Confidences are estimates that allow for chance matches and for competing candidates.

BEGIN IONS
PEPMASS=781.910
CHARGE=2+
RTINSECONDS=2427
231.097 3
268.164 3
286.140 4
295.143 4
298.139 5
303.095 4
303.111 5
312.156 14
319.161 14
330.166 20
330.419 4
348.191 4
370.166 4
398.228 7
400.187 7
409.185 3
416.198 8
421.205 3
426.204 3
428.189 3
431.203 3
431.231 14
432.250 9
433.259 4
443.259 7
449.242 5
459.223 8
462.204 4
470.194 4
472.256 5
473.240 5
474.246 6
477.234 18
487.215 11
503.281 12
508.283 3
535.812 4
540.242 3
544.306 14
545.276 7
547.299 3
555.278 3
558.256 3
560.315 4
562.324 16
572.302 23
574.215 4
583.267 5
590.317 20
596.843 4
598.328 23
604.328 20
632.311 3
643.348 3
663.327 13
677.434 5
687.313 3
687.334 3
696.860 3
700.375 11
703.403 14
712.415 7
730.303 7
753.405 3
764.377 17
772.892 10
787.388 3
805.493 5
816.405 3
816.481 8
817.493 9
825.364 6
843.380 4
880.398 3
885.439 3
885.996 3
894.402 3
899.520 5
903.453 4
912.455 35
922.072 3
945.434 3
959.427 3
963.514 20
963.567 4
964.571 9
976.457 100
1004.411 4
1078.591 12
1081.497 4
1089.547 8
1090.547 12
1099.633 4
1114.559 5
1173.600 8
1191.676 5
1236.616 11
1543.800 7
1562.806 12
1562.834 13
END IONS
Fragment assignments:
286.140  b3
319.161  y3
400.187  b4
432.250  y4
459.223  a5
470.194  b5-NH3
487.215  b5
503.281  y5
583.267  b6-NH3
604.328  y6
703.403  y7
730.303  b7-NH3
753.405  y14++
772.892  prec-H2O++
816.481  y8
843.380  b8-NH3
899.520  y9-CH4SO
963.514  y9
1099.633  y11-CH4SO
1114.559  b11-NH3
1562.806  prec
Putative peptide: GVENSLM(ox)LVTALN(deam)GK, very likely, 85%
Molecular formula: C66H115N17O24S; Bond coverage: 11 of 14; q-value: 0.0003; Species: Caulobacter vibrioides; Neutral mass: 1561.805 Da; Order not shown by the fragments: V2-E3, N13-K15

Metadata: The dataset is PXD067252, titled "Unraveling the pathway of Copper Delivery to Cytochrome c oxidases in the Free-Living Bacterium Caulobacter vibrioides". Sample species: Caulobacter vibrioides NA1000. Recorded for this sample: strain: NA1000; material: whole cells. enzyme=trypsin. The instrument in this experiment was timsTOF Pro.